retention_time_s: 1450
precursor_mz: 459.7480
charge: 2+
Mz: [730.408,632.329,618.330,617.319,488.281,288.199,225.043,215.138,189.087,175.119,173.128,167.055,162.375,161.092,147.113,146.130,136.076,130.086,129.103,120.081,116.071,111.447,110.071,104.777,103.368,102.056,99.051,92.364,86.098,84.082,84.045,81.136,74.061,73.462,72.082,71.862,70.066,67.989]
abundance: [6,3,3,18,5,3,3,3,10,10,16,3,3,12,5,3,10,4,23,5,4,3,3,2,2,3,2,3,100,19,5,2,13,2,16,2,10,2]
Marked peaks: 74.061 (a1+) | 84.045 (immonium E-H2O) | 86.098 (immonium L/I) | 102.056 (immonium E) | 161.092 (a2+) | 175.119 (y1+) | 189.087 (b2+) | 288.199 (y2+) | 488.281 (y4+) | 617.319 (y5+) | 730.408 (y6+)
Candidates:
1) TSIEEAIR - 0.99
Modifications: none
Error: -0.4 ppm
Intensity explained: 55%
Bonds covered: 5 of 7
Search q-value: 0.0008
Protein's organism: Salmo salar
Order not shown by the fragments: T1-S2, E5-A6

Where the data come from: Taxonomy: Salmo salar. The study tested how diets with graded levels of black soldier fly larvae meal or paste, replacing part of the protein of a fishmeal and plant protein control diet, affect gut health, immune response and the skin mucus proteome of pre-smolt Atlantic salmon. Seven diets (two controls, three larvae meal levels, two larvae paste levels) were fed to triplicate tanks for seven weeks, and skin mucus from three fish per diet was analysed by label-free proteomics. The sample: material: skin mucus; time: 7 weeks of feeding. Cleaved with trypsin. Fragmentation was carried out by HCD, with Q Exactive as the instrument.